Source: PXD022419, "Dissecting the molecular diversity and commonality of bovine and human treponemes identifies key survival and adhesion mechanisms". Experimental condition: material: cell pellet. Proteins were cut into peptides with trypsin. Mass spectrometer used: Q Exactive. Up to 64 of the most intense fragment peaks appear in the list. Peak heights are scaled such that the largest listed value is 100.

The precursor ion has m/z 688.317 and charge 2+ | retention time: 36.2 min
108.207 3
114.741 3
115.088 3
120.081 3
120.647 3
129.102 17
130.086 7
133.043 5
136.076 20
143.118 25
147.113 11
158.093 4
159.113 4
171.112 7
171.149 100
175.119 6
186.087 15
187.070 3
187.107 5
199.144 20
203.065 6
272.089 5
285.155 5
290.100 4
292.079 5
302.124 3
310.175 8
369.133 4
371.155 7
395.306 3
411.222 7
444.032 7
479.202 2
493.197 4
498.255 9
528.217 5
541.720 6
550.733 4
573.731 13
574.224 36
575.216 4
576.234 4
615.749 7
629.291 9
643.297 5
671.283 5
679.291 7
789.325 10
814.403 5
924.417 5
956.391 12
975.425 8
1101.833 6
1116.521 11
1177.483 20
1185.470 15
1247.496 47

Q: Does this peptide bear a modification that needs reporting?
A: Yes. Modification(s): carbamidomethylation on C7.

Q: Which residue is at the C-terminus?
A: The residue is lysine (K).

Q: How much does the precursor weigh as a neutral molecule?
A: The calculation (m/z − 1.00728) × 2 returns 1374.619 Da.

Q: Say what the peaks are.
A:
y(1) +K	147.113
y(2) +Y	310.175
y(3) +T	411.222
y(4) +S	498.255
y(5) +M	629.291
y(6) +C[Carbamidomethyl]	789.325
y(8) +SV	975.425
y(10) +SD	1177.483
b(2) +VV	199.144
y(1)-H2O	129.102
y(1)-NH3	130.086
a(2)	171.149
int. SDS-H2O	272.089
int. SDS	290.100
imm. C(cam)	133.043
imm. Y	136.076

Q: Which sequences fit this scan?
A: VVSDSVC[Carbamidomethyl]MSTYK (99%)

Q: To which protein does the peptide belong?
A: Putative dehydrogenase (yggP, A0A0B7GXW2, Treponema phagedenis), residues 33 to 44.